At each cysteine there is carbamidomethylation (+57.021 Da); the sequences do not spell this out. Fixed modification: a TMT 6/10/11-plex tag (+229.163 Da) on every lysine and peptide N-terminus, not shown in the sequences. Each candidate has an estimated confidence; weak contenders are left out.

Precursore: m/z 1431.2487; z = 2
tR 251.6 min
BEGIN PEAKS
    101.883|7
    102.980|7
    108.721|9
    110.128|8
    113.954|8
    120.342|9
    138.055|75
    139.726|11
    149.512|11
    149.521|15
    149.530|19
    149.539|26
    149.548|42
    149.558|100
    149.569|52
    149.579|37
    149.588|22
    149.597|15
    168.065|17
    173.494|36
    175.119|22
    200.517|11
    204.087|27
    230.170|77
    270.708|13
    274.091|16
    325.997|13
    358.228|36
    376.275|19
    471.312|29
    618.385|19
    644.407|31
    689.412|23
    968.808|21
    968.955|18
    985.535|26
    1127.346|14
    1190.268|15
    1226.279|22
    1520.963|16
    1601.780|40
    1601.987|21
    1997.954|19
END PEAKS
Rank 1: QLFALSCTAEEQGVLPEDLSGVIR
Probability: 90%
Next best: none found
Precursor error: -0.5 ppm | Explained intensity: 24% | Bonds covered: 7 of 23 | Precursor neutral mass: 2860.483 Da | Stretches of unproven order: L5-L15, P16-D18, L19-I23
Annotated peaks: 230.17 -> cleaved tag, 358.23 -> b1, 644.41 -> y6, 471.31 -> b2, 985.54 -> y9, 689.41 -> b4, 175.12 -> y1, 618.39 -> b3

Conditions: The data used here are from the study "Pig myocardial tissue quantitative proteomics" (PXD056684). The sample analysed here came from Sus scrofa domesticus. Experimental condition: strain: Large White; material: myocardial tissue. The protease used was trypsin. The instrument in this experiment was Orbitrap Fusion; ions were fragmented by HCD.